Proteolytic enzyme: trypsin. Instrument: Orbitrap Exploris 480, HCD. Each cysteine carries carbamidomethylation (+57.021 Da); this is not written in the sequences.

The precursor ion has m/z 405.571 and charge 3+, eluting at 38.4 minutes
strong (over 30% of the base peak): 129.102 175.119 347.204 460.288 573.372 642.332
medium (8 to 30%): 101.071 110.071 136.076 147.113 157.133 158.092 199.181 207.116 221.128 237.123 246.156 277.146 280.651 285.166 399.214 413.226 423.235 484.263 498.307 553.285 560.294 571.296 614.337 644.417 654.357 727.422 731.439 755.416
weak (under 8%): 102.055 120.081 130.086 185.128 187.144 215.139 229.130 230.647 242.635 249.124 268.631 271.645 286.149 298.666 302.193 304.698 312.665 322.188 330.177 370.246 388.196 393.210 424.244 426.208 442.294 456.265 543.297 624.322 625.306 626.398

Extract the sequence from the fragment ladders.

From precursor m/z 405.571 and charge 3+, the neutral mass comes to 1213.691 Da.

From a start of water plus a proton (19.018), the y ions read from the C-terminal end:
y1 175.119: +156.101 = R
y2 246.156: +71.037 = A
y3 347.204: +101.048 = T
y4 460.288: +113.084 = L/I
y5 573.372: +113.084 = L/I
y7 731.439: +158.067 = possibly A + S, or G + T (order not shown)
Remainder from the last y ion to MH+: 483.26 = a gap that this step does not resolve

b ladder (N-terminus first), start = proton (1.007):
b2 285.166: +284.159 = possibly Q + R (order not shown)
b3 413.226: +128.060 = Q
b4 484.263: +71.037 = A
b5 571.296: +87.033 = S
b6 642.332: +71.036 = A
b7 755.416: +113.084 = L/I

These singly charged ions give only part of the sequence: <284.159>QASALLTAR. Any L could be I.

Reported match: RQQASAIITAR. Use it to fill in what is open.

The gap of 284.159 is RQ, calculated 284.160.
Whole peptide: calculated 1213.689 Da, measured 1213.691.

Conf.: 0.99
Assigned peaks:
101.07,imm. Q
157.13,internal AI-CO
158.09,y1-NH3
175.12,y1
185.13,internal AI
187.14,internal IT-CO
207.12,b3^2+
215.14,internal IT
229.13,y2-NH3
230.65,y4^2+
242.64,b4^2+
246.16,y2
277.15,b5-H2O^2+
285.17,b2
286.15,b5^2+
312.67,b6-H2O^2+
330.18,y3-NH3
347.20,y3
413.23,b3
456.27,a4
460.29,y4
484.26,b4
543.30,a5
553.29,b5-H2O
571.30,b5
573.37,y5
614.34,a6
624.32,b6-H2O
625.31,b6-NH3
626.40,y6-H2O
642.33,b6
727.42,a7
731.44,y7
755.42,b7